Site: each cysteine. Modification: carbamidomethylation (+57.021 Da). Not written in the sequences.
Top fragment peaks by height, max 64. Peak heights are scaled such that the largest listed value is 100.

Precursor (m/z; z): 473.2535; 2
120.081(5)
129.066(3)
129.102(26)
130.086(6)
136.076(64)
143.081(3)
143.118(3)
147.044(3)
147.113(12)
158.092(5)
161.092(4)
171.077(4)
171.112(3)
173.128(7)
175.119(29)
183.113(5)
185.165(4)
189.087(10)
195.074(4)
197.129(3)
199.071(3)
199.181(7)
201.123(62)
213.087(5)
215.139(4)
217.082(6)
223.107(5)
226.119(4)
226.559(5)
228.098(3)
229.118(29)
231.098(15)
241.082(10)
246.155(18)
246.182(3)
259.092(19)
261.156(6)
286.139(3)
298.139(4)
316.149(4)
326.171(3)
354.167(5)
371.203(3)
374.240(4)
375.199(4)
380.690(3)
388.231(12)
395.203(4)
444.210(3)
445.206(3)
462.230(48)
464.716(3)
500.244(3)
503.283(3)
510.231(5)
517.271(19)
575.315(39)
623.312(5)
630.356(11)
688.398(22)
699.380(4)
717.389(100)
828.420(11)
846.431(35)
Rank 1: VESLENVR (very high, 99%)
Elemental formula: C39H68N12O15
Theoretical neutral mass: 944.4927 Da
Precursor mass error: -0.3 ppm
Share of listed intensity explained: 46%
Protein: tRNA (guanine-N(7)-)-methyltransferase (trmB, H9UCX0)
Protein positions: 77-84
Protein's organism: Fervidobacterium pennivorans
Measured neutral mass: 944.492 Da
Order taken from the database: N6-V7
Labelled peaks:
y1	175.119
y3	388.231
y4	517.271
y5	630.356
y6	717.389
y7	846.431
b2	229.118
b3	316.149
y1-NH3	158.092
y3-NH3	371.203
y4-NH3	500.244
y6-H2O	699.380
y7-H2O	828.420
b3-H2O	298.139
a2	201.123
ES-CO internal	189.087
ES-H2O internal	199.071
ES internal	217.082
SLEN internal	444.210
Probably co-isolated: EEIISEAR, 2+, precursor 473.75. Ions: y2 246.155, b2 259.092, y3 375.199, y4 462.230, y5 575.315, y6 688.398

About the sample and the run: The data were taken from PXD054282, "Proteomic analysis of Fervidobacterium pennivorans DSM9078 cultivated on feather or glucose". Species of origin: Fervidobacterium pennivorans DSM 9078. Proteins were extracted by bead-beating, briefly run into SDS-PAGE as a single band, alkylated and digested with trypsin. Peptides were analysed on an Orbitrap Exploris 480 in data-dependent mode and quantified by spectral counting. The sample: strain: DSM 9078; genome: CP003260. Proteins were digested with trypsin. Measurements were performed with Orbitrap Exploris 480 as the instrument.